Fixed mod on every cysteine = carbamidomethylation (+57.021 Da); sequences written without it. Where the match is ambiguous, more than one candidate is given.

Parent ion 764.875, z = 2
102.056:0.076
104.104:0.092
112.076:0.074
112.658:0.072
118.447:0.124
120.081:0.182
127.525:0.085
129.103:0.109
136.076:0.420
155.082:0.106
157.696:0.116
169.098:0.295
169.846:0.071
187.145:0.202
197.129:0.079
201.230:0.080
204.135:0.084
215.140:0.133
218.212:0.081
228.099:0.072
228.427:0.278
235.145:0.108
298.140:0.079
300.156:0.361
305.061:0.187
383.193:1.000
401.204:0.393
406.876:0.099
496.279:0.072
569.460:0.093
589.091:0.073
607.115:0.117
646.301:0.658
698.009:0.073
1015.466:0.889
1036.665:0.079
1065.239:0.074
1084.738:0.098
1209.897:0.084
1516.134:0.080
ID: DALTLPGSQPQNCK, highly likely
Modifications: only the fixed ones
Cleavages seen: 4 of 13
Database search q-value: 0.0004
Observed mass: 1527.735 Da
Stretches of unproven order: D1-L3, P6-Q9, P10-K14
Peak assignments:
129.10	y1-H2O
155.08	internal PG
187.15	internal LT-CO
197.13	internal LT-H2O
215.14	internal LT
300.16	b3
383.19	b4-H2O
401.20	b4
496.28	b5-H2O
646.30	y5
1015.47	y9

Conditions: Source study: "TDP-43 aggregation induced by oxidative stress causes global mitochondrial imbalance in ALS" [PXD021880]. The sample comes from Mus musculus. The protein sample was treated with trypsin for digestion. Spectra were acquired on Q Exactive HF. The peak lists were processed by MaxQuant, which moves fragments of known charge to their 1+ m/z.